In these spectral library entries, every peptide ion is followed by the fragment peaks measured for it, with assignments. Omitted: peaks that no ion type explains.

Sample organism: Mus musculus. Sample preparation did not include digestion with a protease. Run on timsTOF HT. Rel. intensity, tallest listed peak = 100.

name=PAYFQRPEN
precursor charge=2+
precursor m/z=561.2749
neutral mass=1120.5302
359.163:12 = y(3)+
515.261:16 = y(4)+
552.758:21 = parent-NH3++
643.316:26 = y(5)+
790.388:78 = y(6)+
936.413:10 = y(7)-NH3+
953.451:100 = y(7)+
1007.455:15 = y(8)-NH3+
1024.485:49 = y(8)+
$$$$
Estimated probability: 0.99